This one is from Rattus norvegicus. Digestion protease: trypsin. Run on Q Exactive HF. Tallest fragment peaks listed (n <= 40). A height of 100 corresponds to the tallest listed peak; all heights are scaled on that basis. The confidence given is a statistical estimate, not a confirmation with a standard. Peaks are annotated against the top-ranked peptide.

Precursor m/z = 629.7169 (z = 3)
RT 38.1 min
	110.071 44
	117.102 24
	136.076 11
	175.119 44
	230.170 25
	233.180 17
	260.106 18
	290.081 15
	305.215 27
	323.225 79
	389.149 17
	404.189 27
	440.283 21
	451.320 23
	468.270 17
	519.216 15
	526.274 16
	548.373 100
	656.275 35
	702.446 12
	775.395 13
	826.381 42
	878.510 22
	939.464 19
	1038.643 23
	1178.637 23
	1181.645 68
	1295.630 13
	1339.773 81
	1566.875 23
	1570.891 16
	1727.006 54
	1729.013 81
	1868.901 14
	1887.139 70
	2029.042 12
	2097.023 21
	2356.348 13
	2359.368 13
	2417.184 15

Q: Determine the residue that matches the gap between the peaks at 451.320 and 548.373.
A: The gap amounts to 97.053; the matching residue is proline (P) at residue mass 97.053.

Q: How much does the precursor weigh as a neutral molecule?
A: That works out to 1886.129 Da: (m/z − 1.00728) × 3.

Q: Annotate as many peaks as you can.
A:
* 451.320 = y1
* 548.373 = y2
* 1038.643 = b4
* 1339.773 = b7
* 1887.139 = prec
* 305.215 = cleaved tag

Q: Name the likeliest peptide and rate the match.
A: [+304.2071]-VK[+304.2071]SDSVDPK[+304.2071]
Confidence: confident, 99%
Competing matches: none in contention

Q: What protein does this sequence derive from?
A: GRB2 associated regulator of MAPK1 subtype 1 (Garem1, A0A8I6AHF4), residues 599 to 607 (other genes whose proteins hold it: 1).

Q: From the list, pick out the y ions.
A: y1 and y2.

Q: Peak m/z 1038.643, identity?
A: The ion at m/z 1038.643 is b4, corresponding to the first 4 residues (VKSD), charge 1+.

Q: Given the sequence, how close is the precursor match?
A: Taking 629.7171 as the calculated m/z, the error equals -0.3 ppm.